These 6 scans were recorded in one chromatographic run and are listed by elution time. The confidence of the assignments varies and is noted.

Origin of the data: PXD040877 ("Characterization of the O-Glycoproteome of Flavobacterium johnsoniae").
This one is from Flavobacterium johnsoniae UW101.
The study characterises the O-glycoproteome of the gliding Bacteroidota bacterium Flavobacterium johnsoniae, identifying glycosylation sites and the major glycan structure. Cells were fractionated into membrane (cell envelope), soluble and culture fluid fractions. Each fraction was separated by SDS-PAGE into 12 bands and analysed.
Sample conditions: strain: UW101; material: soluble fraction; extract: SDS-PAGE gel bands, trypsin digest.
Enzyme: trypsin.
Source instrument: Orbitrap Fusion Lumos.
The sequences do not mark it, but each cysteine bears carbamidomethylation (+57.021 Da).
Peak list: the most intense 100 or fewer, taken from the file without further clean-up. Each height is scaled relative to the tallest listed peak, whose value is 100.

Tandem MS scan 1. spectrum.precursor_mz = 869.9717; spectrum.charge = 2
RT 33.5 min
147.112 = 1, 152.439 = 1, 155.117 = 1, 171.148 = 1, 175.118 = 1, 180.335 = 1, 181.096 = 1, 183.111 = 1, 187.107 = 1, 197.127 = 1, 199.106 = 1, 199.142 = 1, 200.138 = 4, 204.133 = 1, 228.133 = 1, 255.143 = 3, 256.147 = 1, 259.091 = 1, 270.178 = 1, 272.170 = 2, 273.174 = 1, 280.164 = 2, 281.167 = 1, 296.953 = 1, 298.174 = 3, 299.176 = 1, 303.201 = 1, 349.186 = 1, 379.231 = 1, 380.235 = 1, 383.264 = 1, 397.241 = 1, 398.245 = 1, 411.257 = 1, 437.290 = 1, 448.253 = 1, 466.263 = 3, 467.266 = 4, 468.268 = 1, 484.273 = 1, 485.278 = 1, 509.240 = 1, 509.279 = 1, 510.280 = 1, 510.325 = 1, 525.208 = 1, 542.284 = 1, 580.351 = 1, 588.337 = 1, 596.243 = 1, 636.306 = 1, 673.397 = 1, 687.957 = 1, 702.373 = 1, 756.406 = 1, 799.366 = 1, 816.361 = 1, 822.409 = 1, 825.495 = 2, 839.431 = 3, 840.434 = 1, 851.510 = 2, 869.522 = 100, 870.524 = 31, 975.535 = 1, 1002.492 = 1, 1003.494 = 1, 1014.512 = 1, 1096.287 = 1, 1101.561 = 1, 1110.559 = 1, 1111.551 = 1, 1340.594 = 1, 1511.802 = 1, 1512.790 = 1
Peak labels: -
ID: unknown
Observed mass: 1737.929 Da

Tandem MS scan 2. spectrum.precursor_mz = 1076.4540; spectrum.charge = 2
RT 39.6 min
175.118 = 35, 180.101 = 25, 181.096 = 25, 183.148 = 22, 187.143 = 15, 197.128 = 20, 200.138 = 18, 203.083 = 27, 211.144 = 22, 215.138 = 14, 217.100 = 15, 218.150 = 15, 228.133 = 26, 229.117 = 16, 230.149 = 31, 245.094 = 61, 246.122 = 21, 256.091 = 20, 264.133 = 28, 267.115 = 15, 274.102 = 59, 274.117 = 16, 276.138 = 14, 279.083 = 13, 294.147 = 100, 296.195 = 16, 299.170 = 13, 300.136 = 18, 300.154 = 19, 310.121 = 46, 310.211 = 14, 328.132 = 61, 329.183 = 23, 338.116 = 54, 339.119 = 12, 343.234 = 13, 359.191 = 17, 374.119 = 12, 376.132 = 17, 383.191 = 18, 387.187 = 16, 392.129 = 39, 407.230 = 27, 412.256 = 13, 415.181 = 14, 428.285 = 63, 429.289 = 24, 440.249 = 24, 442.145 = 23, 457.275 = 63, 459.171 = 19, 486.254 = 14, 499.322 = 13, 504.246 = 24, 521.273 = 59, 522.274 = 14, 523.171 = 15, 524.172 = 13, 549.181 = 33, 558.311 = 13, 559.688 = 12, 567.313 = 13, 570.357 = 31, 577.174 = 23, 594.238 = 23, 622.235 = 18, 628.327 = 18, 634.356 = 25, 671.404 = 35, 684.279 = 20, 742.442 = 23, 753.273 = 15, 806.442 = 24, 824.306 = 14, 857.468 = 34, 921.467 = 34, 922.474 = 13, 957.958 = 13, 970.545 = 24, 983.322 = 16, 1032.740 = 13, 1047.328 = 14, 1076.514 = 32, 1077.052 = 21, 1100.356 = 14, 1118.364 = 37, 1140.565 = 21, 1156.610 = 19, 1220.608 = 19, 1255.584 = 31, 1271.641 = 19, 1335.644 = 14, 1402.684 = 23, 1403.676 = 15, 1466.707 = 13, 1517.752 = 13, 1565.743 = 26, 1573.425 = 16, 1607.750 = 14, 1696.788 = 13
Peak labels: y2-CH4SO at 230.149; y2-H2O at 276.138; y2 at 294.147; internal DAI at 300.154; internal TIN at 329.183; y3-CH4SO at 343.234; b3-H2O at 374.119; b3 at 392.129; y3 at 407.230; internal DDAI at 415.181; y4-CH4SO at 457.275; y4-NH3 at 504.246; y4 at 521.273; y4 isotope at 522.274; b4 at 523.171; y5-CH4SO at 570.357; y5 at 634.356; y6-CH4SO at 671.404; y7-CH4SO at 742.442; y7 at 806.442; y8-CH4SO at 857.468; y8 at 921.467; y8 isotope at 922.474; b8 at 1047.328; b9-H2O at 1100.356; b9 at 1118.364; y11-CH4SO at 1156.610; y11 at 1220.608; y12-CH4SO at 1271.641; y12 at 1335.644; y13-CH4SO at 1402.684; y13-CH4SO isotope at 1403.676; y14-CH4SO at 1565.743; y15-CH4SO at 1696.788
ID: MPM[Dioxidation]MYMDDAIDATINIM[Oxidation]K - 0.65; or M[Dioxidation]PMMYMDDAIDATINIM[Oxidation]K - 0.20
Species: Flavobacterium johnsoniae
Observed mass: 2150.893 Da

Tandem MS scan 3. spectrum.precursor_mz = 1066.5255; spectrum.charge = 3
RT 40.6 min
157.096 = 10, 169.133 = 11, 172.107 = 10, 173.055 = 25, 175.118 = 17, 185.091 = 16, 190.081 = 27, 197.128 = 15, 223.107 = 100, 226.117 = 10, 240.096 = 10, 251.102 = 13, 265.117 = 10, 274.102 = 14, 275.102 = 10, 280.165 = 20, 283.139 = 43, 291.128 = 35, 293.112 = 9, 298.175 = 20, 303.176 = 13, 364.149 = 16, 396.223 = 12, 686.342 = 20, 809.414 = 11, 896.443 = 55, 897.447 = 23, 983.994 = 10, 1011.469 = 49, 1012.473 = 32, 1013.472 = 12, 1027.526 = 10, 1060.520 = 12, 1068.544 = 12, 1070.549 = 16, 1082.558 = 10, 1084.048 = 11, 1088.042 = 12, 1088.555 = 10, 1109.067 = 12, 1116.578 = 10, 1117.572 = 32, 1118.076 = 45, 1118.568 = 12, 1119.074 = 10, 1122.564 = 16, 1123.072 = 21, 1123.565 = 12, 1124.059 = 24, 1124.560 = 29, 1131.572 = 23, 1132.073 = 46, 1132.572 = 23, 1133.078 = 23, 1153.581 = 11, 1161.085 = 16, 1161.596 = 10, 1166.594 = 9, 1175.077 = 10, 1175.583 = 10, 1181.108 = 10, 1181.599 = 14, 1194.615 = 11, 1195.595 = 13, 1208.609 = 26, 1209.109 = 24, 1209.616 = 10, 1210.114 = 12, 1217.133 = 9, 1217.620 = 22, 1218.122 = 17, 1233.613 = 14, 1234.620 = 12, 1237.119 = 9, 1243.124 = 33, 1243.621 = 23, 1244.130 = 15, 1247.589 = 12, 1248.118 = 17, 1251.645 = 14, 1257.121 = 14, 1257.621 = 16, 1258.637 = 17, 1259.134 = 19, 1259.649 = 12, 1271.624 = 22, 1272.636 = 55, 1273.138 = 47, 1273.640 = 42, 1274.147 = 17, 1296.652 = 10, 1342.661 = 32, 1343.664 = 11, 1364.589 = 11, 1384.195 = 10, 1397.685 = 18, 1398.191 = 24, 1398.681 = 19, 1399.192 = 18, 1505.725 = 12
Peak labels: y1 at 175.118; b2-NH3 at 240.096; internal PLS-H2O at 280.165; internal PLS at 298.175; y2 at 303.176; y6 at 809.414; y7 at 896.443; y7 isotope at 897.447; y8 at 1011.469; y8 isotope at 1012.473; y8 2nd isotope at 1013.472; precursor-H2O^3+ at 1060.520; b9-NH3 at 1070.549; b10-NH3 at 1233.613; b10-NH3 isotope at 1234.620; b21-NH3^2+ at 1243.124; b21-NH3^2+ isotope at 1243.621; b21-NH3^2+ 2nd isotope at 1244.130; b21^2+ at 1251.645; y10 at 1271.624; y11 at 1342.661; y11 isotope at 1343.664; y23-H2O^2+ at 1397.685; y23-H2O^2+ isotope at 1398.191; y23-H2O^2+ 2nd isotope at 1398.681; y23-H2O^2+ 3rd isotope at 1399.192; y12 at 1505.725
ID: QQEKPLSYIYINSQYAFLN[Deamidated]SLTYEQR - 0.90
Mods: deamidation on N19
Calculated monoisotopic mass: 3196.5717 Da
Species: Flavobacterium johnsoniae
Observed mass: 3196.555 Da
Residues the ladder does not order: Q1-Q14, F17-L18, T22-E24

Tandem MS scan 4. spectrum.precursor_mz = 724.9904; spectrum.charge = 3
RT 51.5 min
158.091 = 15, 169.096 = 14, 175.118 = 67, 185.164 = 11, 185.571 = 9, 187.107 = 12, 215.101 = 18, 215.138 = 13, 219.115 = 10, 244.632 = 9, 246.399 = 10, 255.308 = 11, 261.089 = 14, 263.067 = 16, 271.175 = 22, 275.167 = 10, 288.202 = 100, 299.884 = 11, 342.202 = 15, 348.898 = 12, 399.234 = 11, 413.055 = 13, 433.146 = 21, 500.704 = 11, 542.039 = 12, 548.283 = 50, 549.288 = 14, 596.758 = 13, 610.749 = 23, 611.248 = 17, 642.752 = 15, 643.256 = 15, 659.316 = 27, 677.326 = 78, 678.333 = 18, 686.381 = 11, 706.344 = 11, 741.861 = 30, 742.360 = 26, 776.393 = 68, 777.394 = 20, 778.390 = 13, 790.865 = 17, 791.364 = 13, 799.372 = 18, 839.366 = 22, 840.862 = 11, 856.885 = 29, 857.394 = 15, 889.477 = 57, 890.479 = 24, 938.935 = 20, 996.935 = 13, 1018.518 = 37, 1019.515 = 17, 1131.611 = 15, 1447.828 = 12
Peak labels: y1-NH3 at 158.091; y1 at 175.118; a2 at 187.107; b2 at 215.101; internal EM at 261.089; internal DM[Oxidation] at 263.067; y2-NH3 at 271.175; y2 at 288.202; internal ELV at 342.202; y3-H2O at 399.234; y4 at 548.283; y4 isotope at 549.288; y5-H2O at 659.316; y5 at 677.326; y5 isotope at 678.333; y11^2+ at 706.344; y12^2+ at 741.861; y12^2+ isotope at 742.360; y6 at 776.393; y6 isotope at 777.394; y13-NH3^2+ at 790.865; y13-NH3^2+ isotope at 791.364; y13^2+ at 799.372; y14^2+ at 856.885; y14^2+ isotope at 857.394; y7 at 889.477; y7 isotope at 890.479; y8 at 1018.518; y8 isotope at 1019.515; y9 at 1131.611
ID: VDM[Oxidation]VDDAELLELVEMEIR with a calcium ion in place of two protons (+37.947 Da); the site is not settled - 0.90
Species: Flavobacterium johnsoniae
Observed mass: 2171.949 Da

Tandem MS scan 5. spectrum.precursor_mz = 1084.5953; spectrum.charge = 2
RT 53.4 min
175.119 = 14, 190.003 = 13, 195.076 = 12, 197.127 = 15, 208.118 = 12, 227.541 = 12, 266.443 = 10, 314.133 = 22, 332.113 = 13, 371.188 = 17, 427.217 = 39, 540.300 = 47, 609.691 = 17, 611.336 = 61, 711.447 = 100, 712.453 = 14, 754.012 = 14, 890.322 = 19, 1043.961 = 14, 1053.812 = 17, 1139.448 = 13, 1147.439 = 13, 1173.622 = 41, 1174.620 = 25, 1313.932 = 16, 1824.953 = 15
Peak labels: y1 at 175.119; b3 at 314.133; b4 at 427.217; b5 at 540.300; b6 at 611.336; y7 at 711.447; y7 isotope at 712.453; y11 at 1173.622; y11 isotope at 1174.620
ID: [Delta:H(2)C(2)]-TGEILALVTAPSYDPGILVGR - 0.40
Observed mass: 2167.176 Da

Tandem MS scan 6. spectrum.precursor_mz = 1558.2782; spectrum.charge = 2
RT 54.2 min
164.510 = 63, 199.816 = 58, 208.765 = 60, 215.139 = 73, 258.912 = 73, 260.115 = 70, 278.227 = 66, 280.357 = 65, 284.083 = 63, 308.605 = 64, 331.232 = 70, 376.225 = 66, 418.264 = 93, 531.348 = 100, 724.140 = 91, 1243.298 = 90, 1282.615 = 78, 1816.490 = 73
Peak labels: b2 at 215.139; y3 at 331.232; y4 at 418.264; y5 at 531.348
ID: ITLEDFDAEKLDLFSQLDDFDIISALK as its M+1 isotope - 0.50; or ITLEDFDAEKLDLFSQ[Deamidated]LDDFDIISALK - 0.10
Observed mass: 3114.542 Da (M+1 peak)